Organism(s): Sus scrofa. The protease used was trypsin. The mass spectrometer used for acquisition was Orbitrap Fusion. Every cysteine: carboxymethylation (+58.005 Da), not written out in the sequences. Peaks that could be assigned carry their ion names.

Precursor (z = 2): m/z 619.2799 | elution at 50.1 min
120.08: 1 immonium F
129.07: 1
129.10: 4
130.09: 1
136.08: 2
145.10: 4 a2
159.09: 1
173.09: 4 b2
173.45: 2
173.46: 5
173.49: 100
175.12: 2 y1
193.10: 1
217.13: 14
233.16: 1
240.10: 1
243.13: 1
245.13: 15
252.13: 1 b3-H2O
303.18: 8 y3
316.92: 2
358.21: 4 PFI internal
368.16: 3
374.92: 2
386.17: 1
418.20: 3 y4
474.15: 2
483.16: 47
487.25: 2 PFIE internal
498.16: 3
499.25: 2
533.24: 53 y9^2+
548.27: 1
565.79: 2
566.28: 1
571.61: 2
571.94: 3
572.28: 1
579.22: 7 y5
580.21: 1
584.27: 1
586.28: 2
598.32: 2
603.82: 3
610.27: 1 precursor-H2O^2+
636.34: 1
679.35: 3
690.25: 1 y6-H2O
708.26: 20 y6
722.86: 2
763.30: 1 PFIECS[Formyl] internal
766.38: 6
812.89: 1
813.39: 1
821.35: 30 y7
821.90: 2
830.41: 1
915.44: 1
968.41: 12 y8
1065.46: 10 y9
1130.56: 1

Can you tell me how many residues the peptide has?
Number of residues: 11.

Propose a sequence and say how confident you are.
ATPFIECS[Formyl]GAR
Estimated confidence: probable, 90%

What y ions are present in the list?
y1, y3, y4, y5, y6, y7, y8 and y9.

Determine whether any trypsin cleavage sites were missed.
None present.

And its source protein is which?
Collagen alpha-6(IV) chain isoform 3 (A0A480QW40), residues 1645 to 1655; it is shared, with other genes numbering 15.

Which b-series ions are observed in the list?
b2.